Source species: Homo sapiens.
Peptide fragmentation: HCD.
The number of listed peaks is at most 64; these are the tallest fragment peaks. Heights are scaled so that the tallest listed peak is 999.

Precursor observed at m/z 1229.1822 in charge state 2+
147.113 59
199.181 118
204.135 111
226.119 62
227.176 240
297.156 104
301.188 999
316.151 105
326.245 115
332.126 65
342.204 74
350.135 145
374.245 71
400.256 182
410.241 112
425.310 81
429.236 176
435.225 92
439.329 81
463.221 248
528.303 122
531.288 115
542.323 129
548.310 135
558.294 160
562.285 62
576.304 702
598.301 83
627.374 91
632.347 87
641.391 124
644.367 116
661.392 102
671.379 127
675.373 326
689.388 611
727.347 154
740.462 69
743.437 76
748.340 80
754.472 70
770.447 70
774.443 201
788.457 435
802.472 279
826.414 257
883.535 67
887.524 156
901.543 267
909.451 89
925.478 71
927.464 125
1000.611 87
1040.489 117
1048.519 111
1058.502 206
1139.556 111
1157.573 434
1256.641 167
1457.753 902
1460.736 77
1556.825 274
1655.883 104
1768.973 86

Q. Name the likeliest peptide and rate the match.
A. IIFSDILVVPQALGMEVTMVPGK
Conf.: 99%
Next best: none in contention

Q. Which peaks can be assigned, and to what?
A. 147.11 y1, 204.14 y2, 301.19 y3, 400.26 y4, 632.35 y6, 1048.52 y10, 1457.75 y14, 1556.83 y15, 1655.88 y16, 1768.97 y17, 227.18 b2, 374.25 b3, 576.30 b5, 689.39 b6, 802.47 b7, 901.54 b8, 1000.61 b9, 558.29 b5-H2O, 671.38 b6-H2O, 883.54 b8-H2O, 199.18 a2, 548.31 a5, 661.39 a6, 226.12 internal PQ, 297.16 internal PQA, 316.15 internal SDI, 326.25 internal ILV, 332.13 internal FSD-H2O, 342.20 internal DIL, 350.14 internal FSD, 410.24 internal PQAL, 425.31 internal ILVV, 429.24 internal SDIL, 463.22 internal IFSD, 598.30 internal PQALGM

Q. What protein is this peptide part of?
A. Uroporphyrinogen decarboxylase (UROD, P06132), residues 82 to 104.

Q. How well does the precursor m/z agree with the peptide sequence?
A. The calculated value is m/z 1229.1784, and the resulting error is +3.1 ppm.

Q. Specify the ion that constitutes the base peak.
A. The ion at m/z 301.188 is y3, corresponding to the last 3 residues (PGK), charge 1+.

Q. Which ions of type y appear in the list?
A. y1, y2, y3, y4, y6, y10, y14, y15, y16 and y17.